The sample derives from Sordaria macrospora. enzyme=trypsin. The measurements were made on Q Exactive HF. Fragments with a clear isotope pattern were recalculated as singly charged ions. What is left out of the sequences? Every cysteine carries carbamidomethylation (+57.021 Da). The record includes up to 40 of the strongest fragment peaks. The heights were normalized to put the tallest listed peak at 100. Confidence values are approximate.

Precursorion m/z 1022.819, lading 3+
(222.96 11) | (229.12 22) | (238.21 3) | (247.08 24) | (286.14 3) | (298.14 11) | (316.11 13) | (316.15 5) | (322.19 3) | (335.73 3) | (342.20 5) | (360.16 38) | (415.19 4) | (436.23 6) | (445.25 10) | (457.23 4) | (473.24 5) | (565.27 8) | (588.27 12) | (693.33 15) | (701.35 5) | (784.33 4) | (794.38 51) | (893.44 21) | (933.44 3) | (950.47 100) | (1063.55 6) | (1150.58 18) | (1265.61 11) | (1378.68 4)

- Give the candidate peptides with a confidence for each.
  MDLIDLDEDTIDAEVLDSLGVTQENFR (prob. 99%)

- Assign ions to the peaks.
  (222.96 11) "?" | (229.12 22) "internal DL" | (238.21 3) "?" | (247.08 24) "b2" | (286.14 3) "?" | (298.14 11) "internal LDS-H2O" | (316.11 13) "internal DAE" | (316.15 5) "internal LDS" | (322.19 3) "y2" | (335.73 3) "?" | (342.20 5) "internal DLI" | (360.16 38) "b3" | (415.19 4) "internal DAEV" | (436.23 6) "y3" | (445.25 10) "a4" | (457.23 4) "internal DLID" | (473.24 5) "b4" | (565.27 8) "y4" | (588.27 12) "b5" | (693.33 15) "y5" | (701.35 5) "b6" | (784.33 4) "?" | (794.38 51) "y6" | (893.44 21) "y7" | (933.44 3) "y8-NH3" | (950.47 100) "y8" | (1063.55 6) "y9" | (1150.58 18) "y10" | (1265.61 11) "y11" | (1378.68 4) "y12"

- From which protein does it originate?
  CDC48 protein (SMACR_00109, A0A8S8ZNS3), residues 447 to 473.

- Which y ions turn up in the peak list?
  y2, y3, y4, y5, y6, y7, y8, y9, y10, y11 and y12.

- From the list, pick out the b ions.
  b2, b3, b4, b5 and b6.